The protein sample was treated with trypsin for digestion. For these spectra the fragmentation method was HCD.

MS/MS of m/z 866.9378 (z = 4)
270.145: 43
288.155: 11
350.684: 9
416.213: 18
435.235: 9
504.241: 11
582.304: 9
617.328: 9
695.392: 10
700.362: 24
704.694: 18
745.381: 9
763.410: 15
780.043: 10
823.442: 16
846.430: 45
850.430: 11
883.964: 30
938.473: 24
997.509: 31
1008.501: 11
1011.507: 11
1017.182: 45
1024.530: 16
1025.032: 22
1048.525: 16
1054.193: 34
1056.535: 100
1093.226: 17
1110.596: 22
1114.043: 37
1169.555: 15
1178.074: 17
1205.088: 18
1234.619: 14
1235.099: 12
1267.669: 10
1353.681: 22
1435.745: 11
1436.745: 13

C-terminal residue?
Arginine, R.

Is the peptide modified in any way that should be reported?
Yes, it has oxidation on M15.

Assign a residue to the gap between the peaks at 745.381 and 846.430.
Between the peaks lies a gap of 101.049, matching threonine (T), for which the residue mass is 101.048.

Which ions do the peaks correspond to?
504.24 → y4
617.33 → y5 +L
745.38 → y6 +Q
846.43 → y7 +T
1267.67 → y11
1435.75 → y13 +PA
883.96 → y16(2+) +PPH
1056.54 → y19(2+) +PTM[Oxidation]
704.69 → y19(3+)
1114.04 → y20(2+) +D
1178.07 → y21(2+) +Q
1234.62 → y22(2+) +I
1017.18 → y27(3+)
288.16 → b3 +TSV
416.21 → b4 +Q
850.43 → b8
997.51 → b9 +F
1110.60 → b10 +I
1353.68 → b12 +QD
1205.09 → b22(2+)
1024.53 → y19-CH4SO(2+)
1169.56 → y21-NH3(2+)
270.15 → b3-H2O
435.24 → int(PSHL)
582.30 → int(PSHLF)
695.39 → int(PSHLFI)
1025.03 → y19-CH4SO(2+) isotope
1436.75 → y13 isotope

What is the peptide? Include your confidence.
TSVQPSHLFIQDPTM[Oxidation]PPHPAPNPLTQLEEAR, very high

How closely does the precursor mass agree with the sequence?
theoretical_mz=866.9371; error=+0.8 ppm.

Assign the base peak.
That peak, m/z 1056.535, is y19(2+): the last 19 residues (PTMPPHPAPNPLTQLEEAR), charge 2+.

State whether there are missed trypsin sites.
No, none.